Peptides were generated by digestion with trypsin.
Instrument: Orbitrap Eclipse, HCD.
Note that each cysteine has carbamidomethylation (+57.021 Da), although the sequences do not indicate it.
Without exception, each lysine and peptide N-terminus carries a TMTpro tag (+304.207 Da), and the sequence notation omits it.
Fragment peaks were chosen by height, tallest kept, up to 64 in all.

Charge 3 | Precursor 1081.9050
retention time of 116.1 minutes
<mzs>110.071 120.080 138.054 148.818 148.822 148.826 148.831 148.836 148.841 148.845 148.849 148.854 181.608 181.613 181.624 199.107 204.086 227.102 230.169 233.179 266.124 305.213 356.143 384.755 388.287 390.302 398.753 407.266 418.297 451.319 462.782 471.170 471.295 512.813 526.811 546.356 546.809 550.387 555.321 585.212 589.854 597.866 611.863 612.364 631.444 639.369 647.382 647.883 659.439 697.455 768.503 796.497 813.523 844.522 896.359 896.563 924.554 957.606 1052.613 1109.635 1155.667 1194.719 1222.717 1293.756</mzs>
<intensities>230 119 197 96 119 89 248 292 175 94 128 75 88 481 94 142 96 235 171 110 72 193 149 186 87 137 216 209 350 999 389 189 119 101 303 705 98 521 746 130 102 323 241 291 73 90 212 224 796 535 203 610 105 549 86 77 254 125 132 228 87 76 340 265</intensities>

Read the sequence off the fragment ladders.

A precursor at m/z 1081.9050 with charge 3+ means a neutral mass of 3242.693 Da.

In the y series, reading runs from the C-terminus and begins at water plus a proton (19.018):
y1 451.319: +432.301 = K(+304.21)
y2 550.387: +99.068 = V
y3 697.455: +147.068 = F
y4 844.522: +147.067 = F
y5 957.606: +113.084 = L/I
From the last y ion to the whole peptide (MH+): 2286.09 = a gap (residues unknown)

b ladder (N-terminus first), start = proton (1.007):
b1 418.297: +417.290 = L/I with the terminal +304.21
b2 546.356: +128.059 = Q
b3 659.439: +113.083 = L/I
b4 796.497: +137.058 = H
b5 924.554: +128.057 = Q
b6 1052.613: +128.059 = Q
b7 1109.635: +57.022 = G
b8 1222.717: +113.082 = L/I
b9 1293.756: +71.039 = A

Given the precursor mass, the b ion at 1293.756 and the y ion at 957.606 break bonds that are 993.35 apart: a gap (residues unknown)

These steps get as far as LQLHQQGLA{993.35}LFFVK, leaving the gaps open. L stands for leucine or isoleucine, which have the same mass.

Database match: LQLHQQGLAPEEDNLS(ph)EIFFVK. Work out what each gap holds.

Gap 993.35 -> PEEDNLS(ph)E (993.333)
Calculated mass 3242.687 Da; observed 3242.693 Da.

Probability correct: 99%
Annotated peaks: {"y1": 451.319, "y2": 550.387, "y3": 697.455, "y4": 844.522, "y5": 957.606, "b1": 418.297, "b2": 546.356, "b3": 659.439, "b4": 796.497, "b4^2+": 398.753, "b5": 924.554, "b5^2+": 462.782, "b6": 1052.613, "b6^2+": 526.811, "b7": 1109.635, "b7^2+": 555.321, "b8": 1222.717, "b8^2+": 611.863, "b9": 1293.756, "b9^2+": 647.382, "y7-H3PO4": 1155.667, "b7-NH3^2+": 546.809, "a1": 390.302, "a3": 631.444, "a4": 768.503, "a5": 896.563, "a8": 1194.719, "int. PE-CO": 199.107, "int. PE": 227.102, "int. HQ": 266.124, "int. PEE": 356.143, "int. PEED": 471.170, "int. PEEDN": 585.212, "imm. H": 110.071, "imm. F": 120.080, "whole tag": 305.213, "b8^2+ isotope": 612.364, "b9^2+ isotope": 647.883}